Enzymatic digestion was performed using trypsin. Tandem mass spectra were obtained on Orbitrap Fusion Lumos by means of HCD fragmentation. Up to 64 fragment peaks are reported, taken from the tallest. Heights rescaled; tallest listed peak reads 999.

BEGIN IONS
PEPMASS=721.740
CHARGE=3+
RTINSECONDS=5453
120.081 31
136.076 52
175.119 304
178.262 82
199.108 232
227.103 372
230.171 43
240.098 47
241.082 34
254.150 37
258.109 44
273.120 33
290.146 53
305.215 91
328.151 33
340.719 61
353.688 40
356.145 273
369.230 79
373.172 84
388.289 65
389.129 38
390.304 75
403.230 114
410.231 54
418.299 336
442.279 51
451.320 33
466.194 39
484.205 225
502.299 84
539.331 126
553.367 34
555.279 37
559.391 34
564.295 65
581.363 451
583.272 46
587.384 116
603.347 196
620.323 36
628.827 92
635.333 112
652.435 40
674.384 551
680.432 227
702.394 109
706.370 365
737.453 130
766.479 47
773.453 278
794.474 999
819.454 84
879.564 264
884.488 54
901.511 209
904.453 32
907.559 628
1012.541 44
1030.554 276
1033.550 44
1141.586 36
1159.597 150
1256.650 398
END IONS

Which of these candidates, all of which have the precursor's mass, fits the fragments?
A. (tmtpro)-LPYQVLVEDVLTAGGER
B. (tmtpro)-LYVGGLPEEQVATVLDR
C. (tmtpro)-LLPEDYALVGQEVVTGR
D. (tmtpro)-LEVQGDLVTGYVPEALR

(B)
b and y ions with a match: 2 for A, 18 for B, 2 for C and 2 for D.

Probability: 0.99
Peak labels: 794.47 -> b5; 907.56 -> b6; 674.38 -> y6; 581.36 -> b2; 1256.65 -> y11; 227.10 -> int PE; 418.30 -> b1; 175.12 -> y1; 773.45 -> y7; 1030.55 -> y9; 356.15 -> int PEE; 879.56 -> a6; 199.11 -> int PE-CO; 680.43 -> b3; 484.21 -> int PEEQ; 901.51 -> y8; 603.35 -> y5; 1159.60 -> y10; 737.45 -> b4; 403.23 -> y3; 628.83 -> y11^2; 305.22 -> intact tag; 502.30 -> y4; 390.30 -> a1; 884.49 -> y8-NH3; 290.15 -> y2; 136.08 -> imm. Y; 766.48 -> a5; 240.10 -> int EQ-H2O; 583.27 -> int PEEQV; 1012.54 -> y9-H2O; 258.11 -> int EQ; 652.44 -> a3; 1141.59 -> y10-H2O; 553.37 -> a2; 273.12 -> y2-NH3
Further peaks fit a co-eluting peptide: (tmtpro)-SGDAAIVDMVPGK(tmtpro)PMC(cam)VESFSDYPPLGR [z=5] - 442.28 -> y4; 539.33 -> y5; 564.30 -> b3; 635.33 -> b4; 702.39 -> y6; 706.37 -> b5; 819.45 -> b6; 904.45 -> y8; 1033.55 -> b8